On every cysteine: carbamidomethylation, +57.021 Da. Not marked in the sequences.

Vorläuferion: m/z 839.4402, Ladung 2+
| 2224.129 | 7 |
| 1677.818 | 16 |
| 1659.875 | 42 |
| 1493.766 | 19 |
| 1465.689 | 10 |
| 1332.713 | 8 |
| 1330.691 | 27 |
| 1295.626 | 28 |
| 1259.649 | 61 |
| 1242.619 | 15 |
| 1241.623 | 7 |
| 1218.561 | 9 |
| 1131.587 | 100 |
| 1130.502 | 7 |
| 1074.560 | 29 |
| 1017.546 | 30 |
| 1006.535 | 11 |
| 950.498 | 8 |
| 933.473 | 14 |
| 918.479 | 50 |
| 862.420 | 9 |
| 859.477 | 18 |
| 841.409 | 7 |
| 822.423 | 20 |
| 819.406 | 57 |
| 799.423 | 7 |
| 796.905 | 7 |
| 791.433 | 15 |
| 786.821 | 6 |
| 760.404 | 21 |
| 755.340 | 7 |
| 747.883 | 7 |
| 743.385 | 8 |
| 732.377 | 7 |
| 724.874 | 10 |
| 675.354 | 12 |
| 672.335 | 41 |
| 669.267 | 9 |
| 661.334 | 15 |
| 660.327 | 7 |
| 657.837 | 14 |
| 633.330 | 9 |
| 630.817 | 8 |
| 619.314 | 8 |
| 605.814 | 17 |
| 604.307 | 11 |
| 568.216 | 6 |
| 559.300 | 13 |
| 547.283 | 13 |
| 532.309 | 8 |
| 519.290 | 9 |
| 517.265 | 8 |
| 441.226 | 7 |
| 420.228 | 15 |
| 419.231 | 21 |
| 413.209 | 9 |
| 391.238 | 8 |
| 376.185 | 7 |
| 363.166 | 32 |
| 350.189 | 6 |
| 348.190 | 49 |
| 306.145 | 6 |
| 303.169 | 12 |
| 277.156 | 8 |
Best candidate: ALYAQGGVVFNYFTK
Certainty: 99%
Modified residues: none
Formula: C81H116N18O21
Calculated mass: 1676.8562 Da
Precursor error: +5.7 ppm
Intensity explained: 60%
Cleavages seen: 9 of 14
Protein: Putative porin (SAMN05444388_11364, A0A1M5UA42)
Protein's organism: Flavobacterium johnsoniae
Measured neutral mass: 1676.866 Da
Order not fixed by the main ion series: A1-L2, N11-K15
Annotation: y5 672.335, y6 819.406, y7 918.479, y8 1017.546, y9 1074.560, y10 1131.587, y11 1259.649, y12 1330.691, y13 1493.766, b3 348.190, b4 419.231, b5 547.283, b6 604.307, b7 661.334, b8 760.404, b9 859.477, b10 1006.535, y11-H2O 1241.623, y11-NH3 1242.619, b8-NH3 743.385, a4 391.238, internal LY 277.156, internal YAQ 363.166

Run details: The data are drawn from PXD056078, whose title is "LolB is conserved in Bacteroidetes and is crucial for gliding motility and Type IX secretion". Taxon: Flavobacterium johnsoniae. Digestion: trypsin. The mass spectrometer used for acquisition was timsTOF Pro.